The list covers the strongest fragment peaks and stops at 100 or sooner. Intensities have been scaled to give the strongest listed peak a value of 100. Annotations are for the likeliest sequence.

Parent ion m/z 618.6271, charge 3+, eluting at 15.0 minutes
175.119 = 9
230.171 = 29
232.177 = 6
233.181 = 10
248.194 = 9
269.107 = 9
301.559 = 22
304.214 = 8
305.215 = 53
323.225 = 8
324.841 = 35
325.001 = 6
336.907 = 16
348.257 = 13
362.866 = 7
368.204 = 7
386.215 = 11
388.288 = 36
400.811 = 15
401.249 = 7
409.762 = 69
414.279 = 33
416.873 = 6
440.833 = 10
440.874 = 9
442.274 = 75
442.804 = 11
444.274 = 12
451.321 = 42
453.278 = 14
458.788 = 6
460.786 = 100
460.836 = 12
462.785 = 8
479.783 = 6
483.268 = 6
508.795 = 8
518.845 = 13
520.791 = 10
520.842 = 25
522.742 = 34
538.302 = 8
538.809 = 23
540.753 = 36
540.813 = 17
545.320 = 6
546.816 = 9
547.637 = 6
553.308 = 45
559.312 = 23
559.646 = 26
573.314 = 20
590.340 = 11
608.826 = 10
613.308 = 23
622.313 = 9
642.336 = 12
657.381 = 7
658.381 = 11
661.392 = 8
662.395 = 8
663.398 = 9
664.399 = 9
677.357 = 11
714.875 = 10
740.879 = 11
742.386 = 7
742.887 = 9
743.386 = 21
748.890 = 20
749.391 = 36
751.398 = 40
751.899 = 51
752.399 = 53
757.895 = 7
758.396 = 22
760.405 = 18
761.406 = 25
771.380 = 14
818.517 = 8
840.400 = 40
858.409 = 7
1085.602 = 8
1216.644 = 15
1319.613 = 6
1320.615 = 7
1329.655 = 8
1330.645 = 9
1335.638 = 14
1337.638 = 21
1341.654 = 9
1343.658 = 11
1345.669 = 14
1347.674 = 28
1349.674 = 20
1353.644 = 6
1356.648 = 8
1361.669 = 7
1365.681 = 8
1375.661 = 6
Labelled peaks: b1 (442.274), y4^2 (409.762), tag ion (305.215), y1 (451.321), a1 (414.279), b2 (573.314), b4-98 (771.380), b3-98 (642.336), y5-98^2 (444.274), y4 (818.517), y2^2 (304.214), y6-98^2 (508.795), y4-17^2 (401.249), a2 (545.320)
Peptide: [TMTpro]-HMS[Phospho]ES[Phospho]PNRK[TMTpro] - confident
Chemical formula: C59[13C]14H124N18[15N]4O27P2S
Mass error: +2.2 ppm
Matched intensity: 21%
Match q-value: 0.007
Organism: Mus musculus
Residues whose order the peaks leave open: S3-S5, P6-N7

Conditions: This one is from Mus musculus. Recorded for this sample: material: brain. The sample was digested using trypsin. Spectra were acquired by HCD fragmentation; the instrument was Q Exactive HF.